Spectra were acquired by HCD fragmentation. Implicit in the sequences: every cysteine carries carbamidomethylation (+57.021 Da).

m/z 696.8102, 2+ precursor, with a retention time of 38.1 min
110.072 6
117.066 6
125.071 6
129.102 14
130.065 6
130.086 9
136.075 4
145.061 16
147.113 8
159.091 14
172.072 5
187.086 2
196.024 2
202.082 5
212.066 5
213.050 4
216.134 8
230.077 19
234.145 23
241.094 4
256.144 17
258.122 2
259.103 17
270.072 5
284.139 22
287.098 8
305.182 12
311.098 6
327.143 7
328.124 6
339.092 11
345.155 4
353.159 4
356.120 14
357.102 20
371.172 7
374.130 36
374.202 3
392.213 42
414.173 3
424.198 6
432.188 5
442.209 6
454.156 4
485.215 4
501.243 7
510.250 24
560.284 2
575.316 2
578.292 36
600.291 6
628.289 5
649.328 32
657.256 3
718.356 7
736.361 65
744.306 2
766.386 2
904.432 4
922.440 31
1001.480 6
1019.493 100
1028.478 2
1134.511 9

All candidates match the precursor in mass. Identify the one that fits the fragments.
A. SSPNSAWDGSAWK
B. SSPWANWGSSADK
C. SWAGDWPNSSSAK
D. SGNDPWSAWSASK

Answer: D

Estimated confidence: secure, 99%
Peak annotations:
147.11 y1
234.15 y2
305.18 y3
392.21 y4
578.29 y5
649.33 y6
736.36 y7
922.44 y8
1019.49 y9
510.25 y9^2
1134.51 y10
145.06 b2
259.10 b3
374.13 b4
657.26 b6
129.10 y1-18
130.09 y1-17
216.13 y2-18
374.20 y4-18
560.28 y5-18
718.36 y7-18
904.43 y8-18
1001.48 y9-18
501.24 y9-18^2
241.09 b3-18
356.12 b4-18
357.10 b4-17
454.16 b5-17
117.07 a2
172.07 int(GN)
202.08 int(ND-28)
230.08 int(ND)
256.14 int(PW-28)
258.12 int(AW)
284.14 int(PW)
287.10 int(GND)
327.14 int(WSA-18)
345.16 int(WSA)
353.16 int(PWS-18)
371.17 int(PWS)
432.19 int(SAWS)
442.21 int(PWSA)
628.29 int(PWSAW)
159.09 immonium W